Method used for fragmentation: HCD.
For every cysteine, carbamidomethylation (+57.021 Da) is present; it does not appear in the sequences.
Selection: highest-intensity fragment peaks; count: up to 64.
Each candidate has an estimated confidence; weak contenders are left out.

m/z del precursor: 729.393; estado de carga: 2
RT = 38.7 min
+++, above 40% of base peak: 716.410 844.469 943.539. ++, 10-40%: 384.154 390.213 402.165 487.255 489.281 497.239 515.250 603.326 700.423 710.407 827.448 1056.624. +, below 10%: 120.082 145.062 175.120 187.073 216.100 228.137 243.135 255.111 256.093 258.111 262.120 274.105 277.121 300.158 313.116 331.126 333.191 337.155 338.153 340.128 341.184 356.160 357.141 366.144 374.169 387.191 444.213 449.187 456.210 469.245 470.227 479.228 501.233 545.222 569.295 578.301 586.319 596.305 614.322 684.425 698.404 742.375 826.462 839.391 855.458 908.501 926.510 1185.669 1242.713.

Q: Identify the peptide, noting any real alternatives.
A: AGSGEIVQLNVGGTR
Estimated confidence: 0.99
Not ruled out: none

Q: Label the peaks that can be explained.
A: 943.539 -> y9, 844.469 -> y8, 716.410 -> y7, 1056.624 -> y10, 603.326 -> y6, 390.213 -> y4, 402.165 -> b5, 384.154 -> b5-H2O, 487.255 -> a6, 497.239 -> b6-H2O, 515.250 -> b6, 489.281 -> y5, 827.448 -> y8-NH3, 274.105 -> internal SGE, 175.120 -> y1, 614.322 -> b7, 300.158 -> internal GEI, 1185.669 -> y11, 255.111 -> b4-H2O, 374.169 -> a5, 187.073 -> internal GE, 596.305 -> b7-H2O, 387.191 -> internal SGEI, 826.462 -> y8-H2O, 331.126 -> internal GSGE, 698.404 -> y7-H2O, 742.375 -> b8, 333.191 -> y3, 926.510 -> y9-NH3, 228.137 -> internal VQ, 256.093 -> internal SGE-H2O, 216.100 -> b3, 855.458 -> b9, 243.135 -> internal EI, 145.062 -> internal GS